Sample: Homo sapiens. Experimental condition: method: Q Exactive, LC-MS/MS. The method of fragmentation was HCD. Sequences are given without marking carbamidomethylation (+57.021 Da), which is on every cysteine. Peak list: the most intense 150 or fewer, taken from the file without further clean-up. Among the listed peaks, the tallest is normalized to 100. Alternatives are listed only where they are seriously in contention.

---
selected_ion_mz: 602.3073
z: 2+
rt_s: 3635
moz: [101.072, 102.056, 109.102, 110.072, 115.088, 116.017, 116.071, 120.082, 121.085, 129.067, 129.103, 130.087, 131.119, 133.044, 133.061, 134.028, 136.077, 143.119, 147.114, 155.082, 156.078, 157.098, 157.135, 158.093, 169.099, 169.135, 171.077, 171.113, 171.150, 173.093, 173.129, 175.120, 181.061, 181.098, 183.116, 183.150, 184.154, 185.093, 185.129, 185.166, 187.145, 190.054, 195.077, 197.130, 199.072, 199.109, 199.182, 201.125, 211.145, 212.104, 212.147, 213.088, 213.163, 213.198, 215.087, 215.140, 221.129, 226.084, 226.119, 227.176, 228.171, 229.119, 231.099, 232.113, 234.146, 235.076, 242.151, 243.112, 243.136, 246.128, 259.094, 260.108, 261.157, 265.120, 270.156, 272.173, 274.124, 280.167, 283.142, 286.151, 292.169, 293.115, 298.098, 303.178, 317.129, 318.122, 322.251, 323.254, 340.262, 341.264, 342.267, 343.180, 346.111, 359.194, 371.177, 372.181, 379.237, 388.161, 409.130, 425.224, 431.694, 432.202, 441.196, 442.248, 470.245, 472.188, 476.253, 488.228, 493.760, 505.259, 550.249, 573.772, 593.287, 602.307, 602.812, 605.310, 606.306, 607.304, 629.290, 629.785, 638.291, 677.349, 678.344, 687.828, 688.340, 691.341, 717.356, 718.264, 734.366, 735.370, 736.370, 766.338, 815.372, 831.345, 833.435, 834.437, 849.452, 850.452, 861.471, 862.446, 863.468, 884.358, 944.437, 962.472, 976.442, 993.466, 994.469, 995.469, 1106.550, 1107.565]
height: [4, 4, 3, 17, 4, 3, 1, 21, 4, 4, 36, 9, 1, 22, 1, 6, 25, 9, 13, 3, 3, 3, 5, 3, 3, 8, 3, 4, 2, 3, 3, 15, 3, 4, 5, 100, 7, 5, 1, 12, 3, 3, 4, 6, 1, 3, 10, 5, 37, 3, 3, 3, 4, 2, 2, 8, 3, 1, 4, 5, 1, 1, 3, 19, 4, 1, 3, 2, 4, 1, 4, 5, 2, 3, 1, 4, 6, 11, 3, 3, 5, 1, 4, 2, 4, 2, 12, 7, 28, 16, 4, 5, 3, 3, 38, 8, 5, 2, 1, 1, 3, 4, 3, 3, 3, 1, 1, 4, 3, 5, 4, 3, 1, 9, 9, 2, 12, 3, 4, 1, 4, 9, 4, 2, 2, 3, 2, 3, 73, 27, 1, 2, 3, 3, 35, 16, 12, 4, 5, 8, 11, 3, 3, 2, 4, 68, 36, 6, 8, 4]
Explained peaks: 175.12 = y1+, 303.18 = y2+, 505.26 = y4+, 606.31 = y5+, 677.35 = y6+, 734.37 = y7+, 833.44 = y8+, 993.47 = y9+, 1106.55 = y10+, 211.15 = b2+, 371.18 = b3+, 470.25 = b4+, 158.09 = y1-NH3+, 286.15 = y2-NH3+, 488.23 = y4-NH3+, 976.44 = y9-NH3+, 183.15 = a2+, 343.18 = a3+, 442.25 = a4+, 602.31 = precursor++, 129.07 = int. GA, 129.10 = int. VG-CO, 155.08 = int. AT-H2O, 157.10 = int. VG, 173.09 = int. AT, 232.11 = int. CV-CO, 246.13 = int. IC-CO, 260.11 = int. CV, 274.12 = int. IC, 317.13 = int. CVG, 101.07 = imm Q, 133.04 = imm C(cam), 184.15 = a2+ isotope, 212.15 = b2+ isotope, 372.18 = b3+ isotope, 602.81 = precursor++ isotope, 607.30 = y5+ isotope, 735.37 = y7+ isotope, 736.37 = y7+ 2nd isotope, 834.44 = y8+ isotope, 994.47 = y9+ isotope, 995.47 = y9+ 2nd isotope
Assignment: PICVGATAMQR
Confidence in the match: 0.99
PTMs: only the fixed ones
Chemical formula: C49H86N16O15S2
Precursor mass error: +8.3 ppm
Protein match: 2-Hydroxyacid oxidase 1 (HAO1, Q9UJM8)
Protein positions: 74-84
Precursor neutral mass: 1202.600 Da
Order not shown by the fragments: A8-M9